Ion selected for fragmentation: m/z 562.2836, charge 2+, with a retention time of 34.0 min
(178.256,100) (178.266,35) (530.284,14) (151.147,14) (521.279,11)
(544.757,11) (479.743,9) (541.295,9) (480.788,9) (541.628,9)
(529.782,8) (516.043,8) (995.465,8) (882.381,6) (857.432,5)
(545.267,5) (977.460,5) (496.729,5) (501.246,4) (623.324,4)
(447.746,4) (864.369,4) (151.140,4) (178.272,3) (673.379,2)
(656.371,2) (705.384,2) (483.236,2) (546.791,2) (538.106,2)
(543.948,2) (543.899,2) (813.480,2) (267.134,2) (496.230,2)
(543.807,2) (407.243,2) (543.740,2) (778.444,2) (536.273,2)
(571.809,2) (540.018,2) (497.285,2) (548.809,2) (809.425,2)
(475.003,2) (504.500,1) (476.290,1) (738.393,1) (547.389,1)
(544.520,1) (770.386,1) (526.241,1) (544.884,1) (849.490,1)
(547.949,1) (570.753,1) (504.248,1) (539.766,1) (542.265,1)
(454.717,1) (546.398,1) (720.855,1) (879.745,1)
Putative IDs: {"KLAYM[Oxidation]PHTF": 0.90}
Intensity explained: 18% | Cleavages seen: 6 of 8 | From protein: UDP-N-acetylglucosamine--peptide N-acetylglucosaminyltransferase 110 kDa subunit (OGT, O15294) | Location: 695-703 | Neutral mass: 1122.553 Da | Order taken from the database: A3-Y4, P6-H7
Annotated peaks: y2+ 267.134 | y4+ 501.246 | y7+ 882.381 | y8+ 995.465 | b4+ 476.290 | b5+ 623.324 | b7+ 857.432 | b8++ 479.743 | y4-H2O+ 483.236 | y7-H2O+ 864.369 | y8-H2O+ 977.460 | precursor-CH4SO++ 530.284

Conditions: In terms of species, the sample is from Homo sapiens. Proteolytic digestion was not part of the sample preparation. Instrument used: Orbitrap Fusion Lumos. Fragmentation used: CID.